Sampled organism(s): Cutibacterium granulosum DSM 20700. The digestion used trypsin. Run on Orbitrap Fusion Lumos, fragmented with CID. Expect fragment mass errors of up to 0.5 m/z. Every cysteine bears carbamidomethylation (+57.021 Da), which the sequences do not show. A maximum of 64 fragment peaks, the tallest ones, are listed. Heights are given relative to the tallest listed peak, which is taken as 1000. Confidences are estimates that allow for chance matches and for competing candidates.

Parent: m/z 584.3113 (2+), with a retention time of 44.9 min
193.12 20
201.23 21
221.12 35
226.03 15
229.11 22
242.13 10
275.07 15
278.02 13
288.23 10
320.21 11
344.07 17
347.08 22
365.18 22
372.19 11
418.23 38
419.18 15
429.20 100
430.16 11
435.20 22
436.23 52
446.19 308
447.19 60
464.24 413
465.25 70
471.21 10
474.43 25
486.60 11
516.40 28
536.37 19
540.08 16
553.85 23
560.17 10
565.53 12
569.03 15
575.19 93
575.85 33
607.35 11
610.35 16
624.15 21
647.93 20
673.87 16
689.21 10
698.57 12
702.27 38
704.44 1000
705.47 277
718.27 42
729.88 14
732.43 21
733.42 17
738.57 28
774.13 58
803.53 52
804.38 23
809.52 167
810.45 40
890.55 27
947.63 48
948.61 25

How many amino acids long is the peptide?
It contains 11 residues.

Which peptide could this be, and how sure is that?
GYGSVPATFIR, probability 0.99

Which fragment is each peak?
{"221.12": "b(2)+", "347.08": "b(4)-H2O+", "365.18": "b(4)+", "418.23": "y(3)-NH3+", "435.20": "y(3)+", "436.23": "a(5)+", "446.19": "b(5)-H2O+ or y(8)++", "464.24": "b(5)+", "465.25": "b(5)+ isotope", "474.43": "y(9)++", "575.19": "precursor-H2O++", "704.44": "y(6)+", "705.47": "y(6)+ isotope", "803.53": "y(7)+", "804.38": "y(7)+ isotope", "890.55": "y(8)+", "947.63": "y(9)+", "948.61": "y(9)+ isotope"}

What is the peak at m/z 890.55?
It is y(8)+ at m/z 890.55: the last 8 residues (SVPATFIR), charge 1+.

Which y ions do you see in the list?
y3, y6, y7, y8 and y9.